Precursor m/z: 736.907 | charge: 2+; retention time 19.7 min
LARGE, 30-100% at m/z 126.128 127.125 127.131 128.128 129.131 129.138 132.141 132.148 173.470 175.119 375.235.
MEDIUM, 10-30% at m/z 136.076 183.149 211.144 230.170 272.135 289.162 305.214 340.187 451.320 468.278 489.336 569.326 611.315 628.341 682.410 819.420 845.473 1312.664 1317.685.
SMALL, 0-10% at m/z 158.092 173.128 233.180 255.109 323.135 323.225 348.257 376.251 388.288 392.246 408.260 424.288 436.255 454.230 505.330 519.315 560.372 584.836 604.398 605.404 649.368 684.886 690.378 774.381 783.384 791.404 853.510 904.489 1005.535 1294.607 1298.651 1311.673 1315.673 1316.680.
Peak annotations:
immonium Y 136.076
y1-NH3+ 158.092
y1+ 175.119
y2-NH3+ 272.135
y2+ 289.162
intact tag 305.214
b1+ 468.278
b2+ 569.326
y5-NH3+ 611.315
y5+ 628.341
b3+ 682.410
y6-NH3+ 774.381
y6+ 791.404
b4+ 845.473
y7+ 904.489
y8+ 1005.535
Putative IDs:
- (+304.21)-YTLYPLENR: 0.99
Modified residues: an iTRAQ 8-plex tag on the N-terminus; Formula: C61[13C]7H105N16[15N]O19; Matched intensity: 19%; Cleavages seen: 6 of 8; Protein match: Protein MSS51, mitochondrial (MSS51, P32335); Species: Saccharomyces cerevisiae; Measured neutral mass: 1471.799 Da; Stretches of unproven order: P5-E7

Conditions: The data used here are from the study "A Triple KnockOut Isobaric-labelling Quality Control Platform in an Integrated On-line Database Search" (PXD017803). Sample species: Saccharomyces cerevisiae. Peptides were generated by digestion with trypsin. Fragmentation | HCD.